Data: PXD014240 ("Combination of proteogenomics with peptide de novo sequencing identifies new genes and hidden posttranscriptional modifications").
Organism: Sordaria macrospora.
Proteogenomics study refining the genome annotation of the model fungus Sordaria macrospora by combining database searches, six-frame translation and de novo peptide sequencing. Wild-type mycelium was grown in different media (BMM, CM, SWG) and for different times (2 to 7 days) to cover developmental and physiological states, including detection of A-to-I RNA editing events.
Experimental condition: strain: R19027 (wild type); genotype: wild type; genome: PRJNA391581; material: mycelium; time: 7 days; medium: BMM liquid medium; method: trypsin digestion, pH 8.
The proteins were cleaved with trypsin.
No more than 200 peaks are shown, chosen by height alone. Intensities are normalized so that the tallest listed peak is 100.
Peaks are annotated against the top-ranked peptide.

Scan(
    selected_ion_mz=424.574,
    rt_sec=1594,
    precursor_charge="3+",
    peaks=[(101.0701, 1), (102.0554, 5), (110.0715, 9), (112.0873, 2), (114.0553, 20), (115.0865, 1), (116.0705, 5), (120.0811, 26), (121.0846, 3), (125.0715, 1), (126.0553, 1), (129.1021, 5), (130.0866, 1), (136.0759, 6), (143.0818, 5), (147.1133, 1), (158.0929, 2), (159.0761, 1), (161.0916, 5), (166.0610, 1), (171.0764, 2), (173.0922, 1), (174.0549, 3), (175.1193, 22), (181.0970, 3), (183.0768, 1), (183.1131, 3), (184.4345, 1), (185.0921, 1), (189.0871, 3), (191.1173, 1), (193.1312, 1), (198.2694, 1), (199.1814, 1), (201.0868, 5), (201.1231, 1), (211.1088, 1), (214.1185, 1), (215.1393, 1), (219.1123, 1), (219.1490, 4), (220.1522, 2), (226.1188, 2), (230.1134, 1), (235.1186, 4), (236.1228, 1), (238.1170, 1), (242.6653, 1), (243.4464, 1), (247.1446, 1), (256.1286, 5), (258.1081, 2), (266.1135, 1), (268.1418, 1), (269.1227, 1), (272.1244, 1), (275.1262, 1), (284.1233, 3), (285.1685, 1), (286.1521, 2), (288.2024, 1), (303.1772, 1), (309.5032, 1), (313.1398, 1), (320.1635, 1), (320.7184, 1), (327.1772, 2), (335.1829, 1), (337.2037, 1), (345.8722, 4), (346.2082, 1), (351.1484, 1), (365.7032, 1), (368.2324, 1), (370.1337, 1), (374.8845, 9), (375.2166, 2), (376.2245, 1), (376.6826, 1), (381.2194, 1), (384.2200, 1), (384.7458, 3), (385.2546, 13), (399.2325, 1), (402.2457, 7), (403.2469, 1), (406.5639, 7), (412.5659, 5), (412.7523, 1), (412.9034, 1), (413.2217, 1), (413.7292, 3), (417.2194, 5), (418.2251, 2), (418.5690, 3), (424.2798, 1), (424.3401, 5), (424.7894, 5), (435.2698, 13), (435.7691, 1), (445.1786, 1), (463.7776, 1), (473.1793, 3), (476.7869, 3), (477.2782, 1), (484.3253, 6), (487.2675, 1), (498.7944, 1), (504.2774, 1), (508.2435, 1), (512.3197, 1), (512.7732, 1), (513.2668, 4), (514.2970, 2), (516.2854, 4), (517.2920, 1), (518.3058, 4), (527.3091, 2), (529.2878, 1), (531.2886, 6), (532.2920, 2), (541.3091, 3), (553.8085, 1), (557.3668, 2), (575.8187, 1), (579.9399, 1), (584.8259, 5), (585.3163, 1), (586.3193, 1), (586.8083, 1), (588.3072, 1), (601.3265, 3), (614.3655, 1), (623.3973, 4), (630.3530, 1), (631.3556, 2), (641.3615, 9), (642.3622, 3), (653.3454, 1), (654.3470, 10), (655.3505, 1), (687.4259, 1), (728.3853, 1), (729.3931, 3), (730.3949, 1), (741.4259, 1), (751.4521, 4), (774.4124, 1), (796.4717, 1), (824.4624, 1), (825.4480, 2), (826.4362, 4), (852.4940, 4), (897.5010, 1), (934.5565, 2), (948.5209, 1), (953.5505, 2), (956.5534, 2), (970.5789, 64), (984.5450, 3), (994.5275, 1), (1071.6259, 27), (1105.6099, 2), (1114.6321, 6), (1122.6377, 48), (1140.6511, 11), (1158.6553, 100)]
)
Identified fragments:
175.1193,y1 +R
288.2024,y2 +L
385.2546,y3 +P
193.1312,y3++
484.3253,y4 +V
242.6653,y4++
320.7184,y5++ +R
384.7458,y6++ +Q
435.2698,y7++ +T
970.5789,y8 +T
1071.6259,y9 +T
1158.6553,y10 +S
114.0553,b1 +(ac)-A
201.0868,b2 +S
158.0929,y1-NH3
368.2324,y3-NH3
623.3973,y5-NH3
751.4521,y6-NH3
953.5505,y8-NH3
476.7869,y8-H2O++
477.2782,y8-NH3++
527.3091,y9-H2O++
1140.6511,y10-H2O
183.0768,b2-H2O
284.1233,b3-H2O
173.0922,a2
418.5690,p-H2O+++
161.0916,internal-ST-CO
171.0764,internal-ST-H2O
189.0871,internal-ST
230.1134,internal-TQ
285.1685,internal-QR
101.0701,immonium Q
112.0873,immonium R-NH3
435.7691,y7++ isotope
Rank 1: (ac)-ASTTTQRVPLR
Estimated probability: 99%
Molecular formula: C53H94N18O18 | Calculated mass: 1270.6993 Da | Explained intensity: 48% | Backbone bonds with an ion: 10 of 10 | Species: Sordaria macrospora | Precursor neutral mass: 1270.700 Da | Residues whose order the peaks leave open: none